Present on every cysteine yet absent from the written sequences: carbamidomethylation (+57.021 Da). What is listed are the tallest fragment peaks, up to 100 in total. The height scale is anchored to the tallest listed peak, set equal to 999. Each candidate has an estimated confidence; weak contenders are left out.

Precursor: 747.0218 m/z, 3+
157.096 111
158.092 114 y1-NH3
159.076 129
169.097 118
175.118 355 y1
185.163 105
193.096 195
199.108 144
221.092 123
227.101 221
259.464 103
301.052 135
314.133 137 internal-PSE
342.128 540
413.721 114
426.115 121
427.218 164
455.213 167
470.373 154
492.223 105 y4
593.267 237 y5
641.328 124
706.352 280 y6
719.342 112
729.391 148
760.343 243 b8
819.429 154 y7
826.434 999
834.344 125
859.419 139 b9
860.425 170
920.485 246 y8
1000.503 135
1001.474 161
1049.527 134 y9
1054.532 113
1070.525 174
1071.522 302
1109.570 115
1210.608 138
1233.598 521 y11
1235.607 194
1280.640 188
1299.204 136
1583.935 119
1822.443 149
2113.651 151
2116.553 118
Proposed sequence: ATKDSEAGVM[Oxidation]PSETLLTEMGR - 99%
Modifications: oxidation on M10
Bond coverage: 10 of 20
Observed mass: 2238.044 Da
Residues whose order the peaks leave open: A1-G8, P11-S12, E18-G20

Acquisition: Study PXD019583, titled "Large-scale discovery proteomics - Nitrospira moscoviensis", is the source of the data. Material from Nitrospira moscoviensis was analysed. Deep discovery proteomics of the nitrite-oxidizing bacterium Nitrospira moscoviensis grown on nitrite in a membrane bioreactor, to confirm expression of a genome-scale metabolic model. A soluble/whole-cell protein digest was split into 8 high pH reversed-phase fractions, and a membrane protein fraction was digested with five protease schemes; each was injected in duplicate. Recorded for this sample: run type: fraction series; strain: M-1; genome: NZ_CP011801.1; material: cells; medium: NOB mineral salts medium with nitrite; setting: membrane bioreactor, steady state; extract: soluble protein fraction, high pH reversed-phase fractionated; fraction: high pH fraction 4. Digested with trypsin. Measured on Q Exactive.